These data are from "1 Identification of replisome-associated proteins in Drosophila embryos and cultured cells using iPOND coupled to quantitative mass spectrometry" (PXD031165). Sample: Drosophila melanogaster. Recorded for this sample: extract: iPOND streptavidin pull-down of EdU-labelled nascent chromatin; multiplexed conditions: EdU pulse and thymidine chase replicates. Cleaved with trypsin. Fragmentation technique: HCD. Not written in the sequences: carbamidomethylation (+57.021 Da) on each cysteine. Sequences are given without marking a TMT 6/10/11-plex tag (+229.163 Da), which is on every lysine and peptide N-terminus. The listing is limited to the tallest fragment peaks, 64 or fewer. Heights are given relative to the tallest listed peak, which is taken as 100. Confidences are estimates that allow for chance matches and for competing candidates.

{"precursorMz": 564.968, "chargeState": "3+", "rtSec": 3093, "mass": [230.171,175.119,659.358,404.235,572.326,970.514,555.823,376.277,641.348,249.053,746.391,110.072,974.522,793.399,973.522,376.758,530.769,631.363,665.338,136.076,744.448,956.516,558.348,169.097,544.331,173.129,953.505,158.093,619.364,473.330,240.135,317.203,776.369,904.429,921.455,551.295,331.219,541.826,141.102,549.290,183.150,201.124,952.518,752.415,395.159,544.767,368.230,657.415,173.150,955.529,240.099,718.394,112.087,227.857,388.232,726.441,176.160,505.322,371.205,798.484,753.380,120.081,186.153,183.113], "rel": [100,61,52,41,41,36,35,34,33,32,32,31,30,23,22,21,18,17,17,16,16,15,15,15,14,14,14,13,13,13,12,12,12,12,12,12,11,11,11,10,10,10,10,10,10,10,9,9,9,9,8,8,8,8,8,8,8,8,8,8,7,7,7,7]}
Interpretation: SSPASLQQNYNVR
Conf.: high
Molecular formula: C69[13C]4H118N21[15N]O24 | Monoisotopic mass: 1691.8794 Da | Share of listed intensity explained: 44% | Backbone bonds with an ion: 10 of 12 | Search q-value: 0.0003 | From protein: Transcriptional coactivator yorkie (yki, Q45VV3) | Species: Drosophila melanogaster | Observed mass: 1691.882 Da | Order not fixed by the main ion series: P3-A4, N11-V12
Interpreted peaks:
112.087,immonium R-NH3
136.076,immonium Y
158.093,y(1)-NH3
175.119,y(1)
230.171,whole tag
317.203,b(1)
371.205,y(3)-NH3
388.232,y(3)
404.235,b(2)
544.331,a(4)
551.295,y(4)
572.326,b(4)
631.363,a(5)
641.348,b(5)-H2O
659.358,b(5)
665.338,y(5)
776.369,y(6)-NH3
793.399,y(6)
904.429,y(7)-NH3
921.455,y(7)